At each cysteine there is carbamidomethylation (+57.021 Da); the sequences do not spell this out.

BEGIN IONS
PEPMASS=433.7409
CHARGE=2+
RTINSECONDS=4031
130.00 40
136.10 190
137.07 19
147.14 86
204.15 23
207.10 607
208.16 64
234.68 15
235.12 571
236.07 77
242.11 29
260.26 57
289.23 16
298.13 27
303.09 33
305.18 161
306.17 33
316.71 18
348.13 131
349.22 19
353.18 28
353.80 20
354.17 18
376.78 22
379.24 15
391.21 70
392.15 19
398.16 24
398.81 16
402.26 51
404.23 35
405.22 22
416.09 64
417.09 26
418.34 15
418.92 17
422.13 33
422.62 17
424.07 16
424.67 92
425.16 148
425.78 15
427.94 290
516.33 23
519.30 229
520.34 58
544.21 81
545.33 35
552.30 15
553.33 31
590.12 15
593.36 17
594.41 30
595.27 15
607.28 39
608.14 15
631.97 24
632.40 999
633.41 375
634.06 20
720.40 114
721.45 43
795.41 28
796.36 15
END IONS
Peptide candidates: {"AYLQMLK": 0.99}
Explained intensity: 68%; Bonds covered: 6 of 6; Neutral mass: 865.467 Da
What each peak is: y1-NH3 (130.00); immonium Y (136.10); y1 (147.14); a2 (207.10); b2 (235.12); y2-H2O (242.11); b3 (348.13); y3 (391.21); y3+i (392.15); p-H2O^2 (424.67); y4 (519.30); y4+i (520.34); b5 (607.28); b5+i (608.14); y5 (632.40); y5+i (633.41); b6 (720.40); b6+i (721.45); y6 (795.41); y6+i (796.36)

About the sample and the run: Species sampled: Prymnesium parvum. Sample details: strain: 12B1; material: lyophilized cell pellet; extract: tryptic peptides (urea/SDS lysate). Digestion was done with trypsin. For these measurements the instrument was Orbitrap Fusion and fragmentation was done by CID. Fragment tolerance: 0.5 m/z.